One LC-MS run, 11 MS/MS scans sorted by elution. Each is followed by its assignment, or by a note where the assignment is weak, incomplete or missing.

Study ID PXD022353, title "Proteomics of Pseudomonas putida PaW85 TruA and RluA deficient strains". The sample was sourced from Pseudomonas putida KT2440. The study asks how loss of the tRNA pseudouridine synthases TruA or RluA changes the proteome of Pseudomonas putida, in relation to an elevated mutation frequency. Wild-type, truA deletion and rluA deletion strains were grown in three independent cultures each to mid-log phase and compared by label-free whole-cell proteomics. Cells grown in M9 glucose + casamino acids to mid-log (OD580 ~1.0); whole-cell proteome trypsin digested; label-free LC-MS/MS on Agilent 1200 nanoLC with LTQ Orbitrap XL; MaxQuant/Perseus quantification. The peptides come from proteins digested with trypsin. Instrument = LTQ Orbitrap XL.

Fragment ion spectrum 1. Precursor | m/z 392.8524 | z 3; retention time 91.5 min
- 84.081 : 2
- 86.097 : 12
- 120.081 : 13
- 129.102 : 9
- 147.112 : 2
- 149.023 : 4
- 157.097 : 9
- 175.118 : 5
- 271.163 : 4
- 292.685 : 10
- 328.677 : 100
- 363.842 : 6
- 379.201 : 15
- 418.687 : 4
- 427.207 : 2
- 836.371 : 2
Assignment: SPGVFFDHDR (0.90)
Calculated mass: 1175.5360 Da; Precursor mass error: -0.5 ppm
Labelled peaks: imm. F = 120.081, a2 = 157.097, y9(3+) = 363.842, y1 = 175.118, y6(2+) = 418.687, y3 = 427.207, y6 = 836.371

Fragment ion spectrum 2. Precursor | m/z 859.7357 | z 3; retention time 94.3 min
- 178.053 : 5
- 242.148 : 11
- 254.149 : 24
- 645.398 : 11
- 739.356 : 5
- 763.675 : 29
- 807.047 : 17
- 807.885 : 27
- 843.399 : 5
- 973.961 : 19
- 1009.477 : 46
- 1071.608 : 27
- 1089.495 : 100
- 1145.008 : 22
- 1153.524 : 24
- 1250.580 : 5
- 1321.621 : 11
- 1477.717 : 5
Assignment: ASLQC(+57.02)ANFAHGVAGC(+57.02)GSEDKQTLR (0.90)
Calculated mass: 2576.1860 Da; Precursor mass error: -0.3 ppm
Labelled peaks: y20(2+) = 1089.495, y19(2+) = 1009.477, y15(2+) = 807.885, y21(2+) = 1153.524, b3-H2O = 254.149, y21-NH3(2+) = 1145.008, y18(2+) = 973.961, y22(3+) = 807.047, int. LQ = 242.148, y5 = 645.398, y12 = 1321.621, y14 = 1477.717, y14(2+) = 739.356, y11 = 1250.580, y16(2+) = 843.399

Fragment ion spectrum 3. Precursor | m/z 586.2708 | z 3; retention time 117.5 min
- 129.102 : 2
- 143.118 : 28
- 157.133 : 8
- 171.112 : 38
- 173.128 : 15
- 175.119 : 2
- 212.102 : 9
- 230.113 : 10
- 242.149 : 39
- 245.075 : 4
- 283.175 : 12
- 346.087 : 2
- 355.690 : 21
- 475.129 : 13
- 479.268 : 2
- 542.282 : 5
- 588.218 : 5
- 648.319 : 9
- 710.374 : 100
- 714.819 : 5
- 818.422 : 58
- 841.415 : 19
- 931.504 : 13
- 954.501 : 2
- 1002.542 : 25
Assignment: AGTVDDDELMPAHVMR (0.90)
Calculated mass: 1755.7920 Da; Precursor mass error: -0.8 ppm
Labelled peaks: y6 = 710.374, y6(2+) = 355.690, y7 = 841.415, int. DDDE = 475.129, b3 = 230.113, b3-H2O = 212.102, y4 = 542.282, y12(2+) = 714.819, int. DDD = 346.087, y8 = 954.501, y1 = 175.119
Looks chimeric with: AVALGIEDAVSK [z=2] - b2 = 171.112, b3 = 242.149, y6 = 648.319, y8 = 818.422, y9 = 931.504, y10 = 1002.542

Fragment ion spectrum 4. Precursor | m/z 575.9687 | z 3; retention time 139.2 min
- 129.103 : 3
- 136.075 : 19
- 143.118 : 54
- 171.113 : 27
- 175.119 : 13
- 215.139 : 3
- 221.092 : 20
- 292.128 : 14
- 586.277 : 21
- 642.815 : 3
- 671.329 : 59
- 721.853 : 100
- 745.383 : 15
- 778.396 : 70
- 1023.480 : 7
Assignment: AVITGLGFETADRYGR (0.90)
Calculated mass: 1724.8846 Da; Precursor mass error: -0.2 ppm
Labelled peaks: y13(2+) = 721.853, y14(2+) = 778.396, y12(2+) = 671.329, a2 = 143.118, b2 = 171.113, y10(2+) = 586.277, int. YG = 221.092, imm. Y = 136.075, y1 = 175.119, y11(2+) = 642.815, int. IT = 215.139

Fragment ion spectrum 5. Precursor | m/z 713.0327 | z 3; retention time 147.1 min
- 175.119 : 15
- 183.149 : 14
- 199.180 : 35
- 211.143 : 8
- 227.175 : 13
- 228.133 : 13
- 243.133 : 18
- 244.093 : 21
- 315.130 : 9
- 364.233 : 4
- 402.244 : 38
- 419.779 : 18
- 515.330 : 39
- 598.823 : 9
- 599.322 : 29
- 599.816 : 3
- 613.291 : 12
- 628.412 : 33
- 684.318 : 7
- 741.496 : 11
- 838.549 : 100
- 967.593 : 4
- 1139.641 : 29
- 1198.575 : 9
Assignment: VQADQAADQAGDEPLLIVQR (0.99)
Calculated mass: 2136.0811 Da; Precursor mass error: -2.3 ppm
Labelled peaks: y7 = 838.549, y4 = 515.330, y3 = 402.244, int. LL-CO = 199.180, y5 = 628.412, y10 = 1139.641, int. DQ = 244.093, y7(2+) = 419.779, y1 = 175.119, int. PL-CO = 183.149, b2 = 228.133, int. LL = 227.175, b6 = 613.291, y6 = 741.496, int. QAD = 315.130, int. PL = 211.143, y8 = 967.593

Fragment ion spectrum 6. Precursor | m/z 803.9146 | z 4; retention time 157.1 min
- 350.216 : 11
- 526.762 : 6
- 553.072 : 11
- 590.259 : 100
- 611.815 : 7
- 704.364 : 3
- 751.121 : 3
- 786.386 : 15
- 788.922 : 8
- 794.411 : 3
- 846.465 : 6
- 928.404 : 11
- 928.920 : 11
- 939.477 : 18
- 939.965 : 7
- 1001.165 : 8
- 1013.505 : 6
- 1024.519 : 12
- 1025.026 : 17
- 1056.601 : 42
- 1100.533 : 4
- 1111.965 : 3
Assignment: VIHVYTHDSIGLGEDGPTHQPIEQLTSLR (0.90)
Calculated mass: 3211.6262 Da; Precursor mass error: +1.0 ppm
Labelled peaks: y9 = 1056.601, y17(2+) = 939.477, y19(2+) 13C = 1025.026, y19(2+) = 1024.519, b3 = 350.216, y14(2+) = 788.922, b11(2+) = 611.815, b9(2+) = 526.762, y7 = 846.465, b28(3+) = 1013.505

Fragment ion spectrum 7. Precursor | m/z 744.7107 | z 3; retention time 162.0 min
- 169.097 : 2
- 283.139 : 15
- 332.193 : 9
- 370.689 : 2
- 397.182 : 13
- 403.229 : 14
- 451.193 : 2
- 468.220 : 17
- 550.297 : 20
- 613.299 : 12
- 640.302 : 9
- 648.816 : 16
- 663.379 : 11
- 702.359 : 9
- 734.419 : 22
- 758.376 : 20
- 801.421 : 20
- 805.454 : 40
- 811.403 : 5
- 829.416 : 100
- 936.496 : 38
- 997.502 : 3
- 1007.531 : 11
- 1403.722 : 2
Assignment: QRETATAAPANNAMAALFANAK (0.99)
Calculated mass: 2231.1117 Da; Precursor mass error: -0.6 ppm
Labelled peaks: b8 = 829.416, y8 = 805.454, y9 = 936.496, y7 = 734.419, a8 = 801.421, b7 = 758.376, y5 = 550.297, int. PANNA = 468.220, b13(2+) = 648.816, int. PAN = 283.139, y4 = 403.229, b3-NH3 = 397.182, b12(2+) = 613.299, y6 = 663.379, y10 = 1007.531, y3 = 332.193, y14(2+) = 702.359, b13-NH3(2+) = 640.302, b8-H2O = 811.403, b10 = 997.502, b7-H2O(2+) = 370.689, int. AP = 169.097, y14 = 1403.722

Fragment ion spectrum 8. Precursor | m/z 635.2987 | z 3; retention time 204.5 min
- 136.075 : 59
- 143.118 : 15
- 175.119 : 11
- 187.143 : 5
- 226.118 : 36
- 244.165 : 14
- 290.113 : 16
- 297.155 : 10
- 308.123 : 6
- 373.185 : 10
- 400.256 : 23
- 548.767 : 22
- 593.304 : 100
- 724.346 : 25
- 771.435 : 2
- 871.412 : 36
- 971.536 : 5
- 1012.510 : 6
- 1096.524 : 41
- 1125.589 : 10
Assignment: GSYAGAMGLPQFMPSSFR (0.90)
Calculated mass: 1902.8757 Da; Precursor mass error: -0.7 ppm
Labelled peaks: y5 = 593.304, imm. Y = 136.075, y9 = 1096.524, int. PQ = 226.118, y7 = 871.412, y6 = 724.346, y9(2+) = 548.767, b3-H2O = 290.113, y1 = 175.119, int. PQF = 373.185, y5(2+) = 297.155, b3 = 308.123

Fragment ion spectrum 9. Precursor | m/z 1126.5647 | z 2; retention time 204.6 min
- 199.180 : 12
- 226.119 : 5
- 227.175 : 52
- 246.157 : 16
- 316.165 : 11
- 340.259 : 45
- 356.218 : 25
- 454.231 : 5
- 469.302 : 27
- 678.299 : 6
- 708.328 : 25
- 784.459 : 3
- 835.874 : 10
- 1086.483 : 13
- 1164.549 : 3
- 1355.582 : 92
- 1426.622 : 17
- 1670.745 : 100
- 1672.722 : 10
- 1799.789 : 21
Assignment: ILLIEPFAPGDSYQPSYDAR (0.90)
Calculated mass: 2251.1161 Da; Precursor mass error: -0.6 ppm
Labelled peaks: y15 = 1670.745, y12 = 1355.582, b2 = 227.175, b3 = 340.259, int. LLIE = 469.302, y6 = 708.328, int. LIE = 356.218, y16 = 1799.789, y13 = 1426.622, y2 = 246.157, y9 = 1086.483, a2 = 199.180, int. PFA = 316.165, y15(2+) = 835.874, y12(2+) = 678.299, int. QP = 226.119

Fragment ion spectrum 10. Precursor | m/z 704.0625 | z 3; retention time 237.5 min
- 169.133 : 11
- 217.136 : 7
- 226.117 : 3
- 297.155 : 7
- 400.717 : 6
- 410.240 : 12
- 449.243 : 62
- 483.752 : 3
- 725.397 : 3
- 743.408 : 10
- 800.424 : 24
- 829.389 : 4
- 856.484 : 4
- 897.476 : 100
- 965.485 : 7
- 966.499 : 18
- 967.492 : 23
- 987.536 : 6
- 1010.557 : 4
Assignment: LMPQALSVFILPPSQEALR (0.60)
Labelled peaks: y8 = 897.476, y8(2+) = 449.243, y7 = 800.424, int. PQAL = 410.240, a2 = 217.136, int. PQA = 297.155, y7(2+) = 400.717, b9 = 987.536, y9 = 1010.557, int. PQ = 226.117

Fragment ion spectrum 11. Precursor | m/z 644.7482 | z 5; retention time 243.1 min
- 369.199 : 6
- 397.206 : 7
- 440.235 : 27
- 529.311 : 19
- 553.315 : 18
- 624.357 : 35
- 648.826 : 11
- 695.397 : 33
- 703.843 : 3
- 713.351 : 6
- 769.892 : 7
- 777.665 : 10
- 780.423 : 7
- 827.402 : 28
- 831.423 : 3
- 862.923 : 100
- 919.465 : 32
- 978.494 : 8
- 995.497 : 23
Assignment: LSQSSLLHLLPEHDQEQLLTELAALAHGR (0.60)
Labelled peaks: y6 = 624.357, y7 = 695.397, y4 = 440.235, y5 = 553.315, b17(2+) = 978.494, y3 = 369.199